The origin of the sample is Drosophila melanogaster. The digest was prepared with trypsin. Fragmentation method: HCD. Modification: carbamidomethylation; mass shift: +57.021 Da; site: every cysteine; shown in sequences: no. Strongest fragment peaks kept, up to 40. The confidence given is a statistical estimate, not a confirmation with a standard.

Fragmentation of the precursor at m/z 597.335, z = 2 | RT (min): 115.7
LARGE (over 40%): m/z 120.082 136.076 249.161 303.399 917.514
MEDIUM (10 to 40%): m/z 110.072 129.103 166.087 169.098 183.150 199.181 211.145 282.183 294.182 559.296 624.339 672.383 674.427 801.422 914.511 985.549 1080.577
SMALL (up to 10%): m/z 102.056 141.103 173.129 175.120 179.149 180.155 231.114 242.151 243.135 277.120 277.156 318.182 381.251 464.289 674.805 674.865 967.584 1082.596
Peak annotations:
102.056,immonium E
120.082,immonium F
129.103,y1-H2O
136.076,immonium Y
183.150,PL-CO internal
211.145,PL internal
249.161,a2
277.156,b2
294.182,y2
318.182,GIF internal
381.251,PLGI internal
464.289,y4
674.427,y6
917.514,y9
1080.577,y10
Call: LYGGEPLGIFK
Conf.: almost certain
Chemical formula: C58H88N12O15 | Calculated monoisotopic mass: 1192.6492 Da | Share of listed intensity explained: 54% | Observed mass: 1192.655 Da | Cleavage: one end was not made by the enzyme | Stretches of unproven order: G3-E5, P6-L7, G8-I9, F10-K11